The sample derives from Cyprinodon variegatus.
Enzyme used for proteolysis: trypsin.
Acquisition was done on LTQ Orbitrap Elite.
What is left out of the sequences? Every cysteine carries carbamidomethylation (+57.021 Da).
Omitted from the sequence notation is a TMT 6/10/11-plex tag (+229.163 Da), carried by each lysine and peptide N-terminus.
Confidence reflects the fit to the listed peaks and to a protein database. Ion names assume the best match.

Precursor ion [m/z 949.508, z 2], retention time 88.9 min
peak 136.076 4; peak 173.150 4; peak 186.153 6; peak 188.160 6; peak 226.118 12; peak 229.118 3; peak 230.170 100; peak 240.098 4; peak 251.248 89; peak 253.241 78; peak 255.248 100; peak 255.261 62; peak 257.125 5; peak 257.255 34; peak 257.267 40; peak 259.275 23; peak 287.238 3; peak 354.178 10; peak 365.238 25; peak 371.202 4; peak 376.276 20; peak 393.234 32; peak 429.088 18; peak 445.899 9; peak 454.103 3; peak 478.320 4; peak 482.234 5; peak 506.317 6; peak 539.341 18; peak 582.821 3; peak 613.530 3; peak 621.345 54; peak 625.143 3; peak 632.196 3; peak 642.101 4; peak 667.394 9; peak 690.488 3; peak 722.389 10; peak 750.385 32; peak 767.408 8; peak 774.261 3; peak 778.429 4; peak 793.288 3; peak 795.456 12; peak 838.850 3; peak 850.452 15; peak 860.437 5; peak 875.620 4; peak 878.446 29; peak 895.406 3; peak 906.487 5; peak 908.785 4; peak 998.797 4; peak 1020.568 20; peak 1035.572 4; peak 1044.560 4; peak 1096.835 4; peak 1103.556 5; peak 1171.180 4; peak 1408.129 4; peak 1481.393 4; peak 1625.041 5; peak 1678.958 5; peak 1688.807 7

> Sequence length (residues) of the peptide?
The peptide has 11 residues.

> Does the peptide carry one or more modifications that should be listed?
No modifications to list.

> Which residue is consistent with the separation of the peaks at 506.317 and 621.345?
The separation is 115.028, consistent with aspartate (D) at residue mass 115.027.

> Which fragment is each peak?
230.17 -> cleaved tag; 621.35 -> b3; 393.23 -> b1; 750.39 -> b4; 878.45 -> b5; 365.24 -> a1; 1020.57 -> y6; 376.28 -> y1; 539.34 -> y2; 850.45 -> a5; 795.46 -> y4; 722.39 -> a4; 354.18 -> int. QPQ; 667.39 -> y3; 506.32 -> b2; 482.23 -> int. QPQQ; 1103.56 -> b7; 906.49 -> y5-NH3; 860.44 -> b5-H2O; 778.43 -> y4-NH3; 478.32 -> a2; 136.08 -> imm. Y

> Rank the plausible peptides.
YIDEQPQQQYK (99%)

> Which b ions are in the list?
b1, b2, b3, b4, b5 and b7.

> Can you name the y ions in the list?
y1, y2, y3, y4 and y6.

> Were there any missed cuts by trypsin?
It has none.